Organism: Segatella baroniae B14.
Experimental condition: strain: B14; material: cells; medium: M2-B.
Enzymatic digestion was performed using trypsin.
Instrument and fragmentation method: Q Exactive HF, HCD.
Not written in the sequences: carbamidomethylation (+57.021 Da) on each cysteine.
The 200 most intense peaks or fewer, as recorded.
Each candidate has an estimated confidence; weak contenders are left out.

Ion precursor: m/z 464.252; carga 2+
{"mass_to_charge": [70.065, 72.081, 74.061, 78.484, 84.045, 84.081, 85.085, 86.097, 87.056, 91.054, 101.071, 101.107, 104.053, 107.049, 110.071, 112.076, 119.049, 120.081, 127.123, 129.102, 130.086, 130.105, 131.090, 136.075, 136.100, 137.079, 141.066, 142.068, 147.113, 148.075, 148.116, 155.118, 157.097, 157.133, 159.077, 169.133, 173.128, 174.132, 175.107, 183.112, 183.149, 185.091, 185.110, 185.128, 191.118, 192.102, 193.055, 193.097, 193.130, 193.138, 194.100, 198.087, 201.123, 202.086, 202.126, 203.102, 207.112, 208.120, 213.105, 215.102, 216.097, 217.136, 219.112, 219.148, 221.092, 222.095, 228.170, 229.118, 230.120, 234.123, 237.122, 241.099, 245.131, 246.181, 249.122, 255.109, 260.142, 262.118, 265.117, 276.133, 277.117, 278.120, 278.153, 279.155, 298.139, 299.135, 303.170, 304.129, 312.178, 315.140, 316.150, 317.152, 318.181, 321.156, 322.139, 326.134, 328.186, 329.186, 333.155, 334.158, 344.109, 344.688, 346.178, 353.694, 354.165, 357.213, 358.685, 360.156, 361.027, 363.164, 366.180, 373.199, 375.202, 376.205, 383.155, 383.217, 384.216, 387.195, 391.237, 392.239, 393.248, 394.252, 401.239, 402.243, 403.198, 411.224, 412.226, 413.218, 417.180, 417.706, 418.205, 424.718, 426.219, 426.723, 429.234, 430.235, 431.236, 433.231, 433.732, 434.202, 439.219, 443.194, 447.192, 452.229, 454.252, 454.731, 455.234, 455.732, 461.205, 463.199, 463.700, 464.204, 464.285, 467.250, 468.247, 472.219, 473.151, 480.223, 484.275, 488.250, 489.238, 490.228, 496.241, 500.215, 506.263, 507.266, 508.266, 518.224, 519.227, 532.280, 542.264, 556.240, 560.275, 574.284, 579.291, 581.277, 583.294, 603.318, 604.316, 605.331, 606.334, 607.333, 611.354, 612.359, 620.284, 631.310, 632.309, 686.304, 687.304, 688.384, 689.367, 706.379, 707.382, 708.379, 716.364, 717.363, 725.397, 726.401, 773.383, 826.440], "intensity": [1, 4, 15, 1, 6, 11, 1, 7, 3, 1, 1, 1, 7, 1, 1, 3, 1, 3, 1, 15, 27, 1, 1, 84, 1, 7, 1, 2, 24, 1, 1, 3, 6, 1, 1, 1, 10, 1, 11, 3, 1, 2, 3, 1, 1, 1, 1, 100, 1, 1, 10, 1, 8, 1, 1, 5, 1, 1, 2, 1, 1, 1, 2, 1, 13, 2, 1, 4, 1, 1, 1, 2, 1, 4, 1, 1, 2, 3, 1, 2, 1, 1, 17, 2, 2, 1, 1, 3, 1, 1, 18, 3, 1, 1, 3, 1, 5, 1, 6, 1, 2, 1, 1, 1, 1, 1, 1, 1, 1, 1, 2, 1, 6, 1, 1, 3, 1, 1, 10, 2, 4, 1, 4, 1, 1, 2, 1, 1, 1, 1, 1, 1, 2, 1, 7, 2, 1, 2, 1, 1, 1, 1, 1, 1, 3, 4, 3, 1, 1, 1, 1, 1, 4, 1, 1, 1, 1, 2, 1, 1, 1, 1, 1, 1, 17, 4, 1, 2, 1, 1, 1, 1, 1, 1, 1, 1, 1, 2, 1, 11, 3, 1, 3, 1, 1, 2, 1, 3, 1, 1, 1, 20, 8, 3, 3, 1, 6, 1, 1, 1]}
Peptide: TTNFAFVK
Est. probability: 99%
Mods: none; Share of listed intensity explained: 21%; Cleavages seen: 6 of 7; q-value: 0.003; Protein match: BNR/Asp-box repeat domain protein (PBR_0538, D8DZS3); Species: Segatella baroniae; Cleavage: one end was not made by the enzyme
Fragment ions: 72.08 is V immonium, 74.06 is a1, 84.08 is K-NH3 immonium, 85.09 is K-NH3 immonium iso1, 87.06 is N immonium, 101.11 is K immonium, 120.08 is F immonium, 129.10 is y1-H2O, 130.09 is y1-NH3, 130.11 is y1-H2O iso1, 131.09 is y1-NH3 iso1, 147.11 is y1, 148.12 is y1 iso1, 175.11 is a2, 185.09 is b2-H2O, 203.10 is b2, 228.17 is y2-H2O, 246.18 is y2, 299.14 is b3-H2O, 393.25 is y3, 394.25 is y3 iso1, 447.19 is b4-NH3, 518.22 is b5-NH3, 519.23 is b5-NH3 iso1, 611.35 is y5, 612.36 is y5 iso1, 725.40 is y6, 726.40 is y6 iso1, 826.44 is y7